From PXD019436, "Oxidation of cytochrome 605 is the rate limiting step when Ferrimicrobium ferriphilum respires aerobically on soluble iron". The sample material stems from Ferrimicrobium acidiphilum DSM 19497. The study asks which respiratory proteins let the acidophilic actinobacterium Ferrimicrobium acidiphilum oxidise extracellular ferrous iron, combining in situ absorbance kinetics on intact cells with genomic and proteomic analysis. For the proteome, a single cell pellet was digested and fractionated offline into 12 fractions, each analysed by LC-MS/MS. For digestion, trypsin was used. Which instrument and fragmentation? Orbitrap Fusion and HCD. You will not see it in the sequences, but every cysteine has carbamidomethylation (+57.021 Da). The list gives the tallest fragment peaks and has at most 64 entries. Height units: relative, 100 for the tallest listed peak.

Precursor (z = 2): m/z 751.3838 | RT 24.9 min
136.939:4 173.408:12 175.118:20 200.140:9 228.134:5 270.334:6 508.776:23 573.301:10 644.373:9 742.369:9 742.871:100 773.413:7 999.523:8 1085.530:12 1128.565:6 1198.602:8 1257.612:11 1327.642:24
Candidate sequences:
- NLEESRQ[+0.9840]QVIER	likely
- NLEESRQQ[+0.9840]VIER	long shot
These differ only in where the modification sits.
Protein: UPF0145 protein FEAC_18460 (FEAC_18460, A0A0D8FVT5)
Protein's organism: Ferrimicrobium acidiphilum
Observed mass: 1500.753 Da
Peak identities for the first candidate: 175.12 = y1, 200.14 = a2, 228.13 = b2, 508.78 = y8(2+), 573.30 = y9(2+), 644.37 = y5, 742.37 = precursor-H2O(2+), 742.87 = precursor-NH3(2+), 773.41 = y6, 999.52 = y8-NH3, 1085.53 = b9, 1128.57 = y9-NH3, 1198.60 = b10, 1257.61 = y10-NH3, 1327.64 = b11